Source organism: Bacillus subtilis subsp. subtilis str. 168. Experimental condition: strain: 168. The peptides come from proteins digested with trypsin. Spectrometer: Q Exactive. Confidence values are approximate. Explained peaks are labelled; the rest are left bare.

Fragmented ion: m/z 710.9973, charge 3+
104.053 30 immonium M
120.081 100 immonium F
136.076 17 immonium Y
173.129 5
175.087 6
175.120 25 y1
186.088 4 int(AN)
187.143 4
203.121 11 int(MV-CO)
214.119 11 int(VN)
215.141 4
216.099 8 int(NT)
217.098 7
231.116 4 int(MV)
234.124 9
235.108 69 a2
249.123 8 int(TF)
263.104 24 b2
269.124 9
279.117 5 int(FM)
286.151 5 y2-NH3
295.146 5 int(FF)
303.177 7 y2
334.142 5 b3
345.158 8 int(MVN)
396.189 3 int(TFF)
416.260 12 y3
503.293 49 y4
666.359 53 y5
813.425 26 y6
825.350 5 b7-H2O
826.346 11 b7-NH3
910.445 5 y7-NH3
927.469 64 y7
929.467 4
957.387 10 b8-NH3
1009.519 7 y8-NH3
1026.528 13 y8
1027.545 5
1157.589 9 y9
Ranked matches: {"DFANTFFMMVNFYSIQR": "99%"}
Mass error: -0.1 ppm; Observed mass: 2129.970 Da; Residues whose order the peaks leave open: D1-F2, N4-M8